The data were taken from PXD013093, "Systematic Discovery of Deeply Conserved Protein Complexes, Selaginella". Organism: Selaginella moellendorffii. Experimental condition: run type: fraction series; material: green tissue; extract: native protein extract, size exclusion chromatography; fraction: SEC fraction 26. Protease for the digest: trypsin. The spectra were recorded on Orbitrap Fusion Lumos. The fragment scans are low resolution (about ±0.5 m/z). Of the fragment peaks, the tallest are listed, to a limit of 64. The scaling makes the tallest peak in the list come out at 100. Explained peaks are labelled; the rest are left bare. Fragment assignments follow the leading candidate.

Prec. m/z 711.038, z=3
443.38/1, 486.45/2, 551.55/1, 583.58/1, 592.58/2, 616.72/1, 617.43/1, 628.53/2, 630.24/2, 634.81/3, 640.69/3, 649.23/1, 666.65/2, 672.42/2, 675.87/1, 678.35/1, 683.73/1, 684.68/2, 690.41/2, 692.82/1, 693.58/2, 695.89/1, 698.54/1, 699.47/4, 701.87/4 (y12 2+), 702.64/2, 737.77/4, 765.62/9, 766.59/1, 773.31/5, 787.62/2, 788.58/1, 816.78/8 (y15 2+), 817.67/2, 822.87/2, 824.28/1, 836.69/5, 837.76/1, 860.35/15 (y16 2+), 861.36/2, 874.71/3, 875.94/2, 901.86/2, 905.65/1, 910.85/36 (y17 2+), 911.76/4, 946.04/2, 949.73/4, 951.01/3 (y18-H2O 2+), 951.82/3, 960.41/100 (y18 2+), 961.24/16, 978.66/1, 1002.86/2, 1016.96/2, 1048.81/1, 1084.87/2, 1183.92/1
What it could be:
  VIVTSSAAAVMFDPNRPAER [99%]
PTMs: none
Molecular formula: C92H151N27O29S
Monoisotopic mass: 2130.0892 Da
Matched intensity: 57%
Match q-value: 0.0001
Neutral mass: 2130.092 Da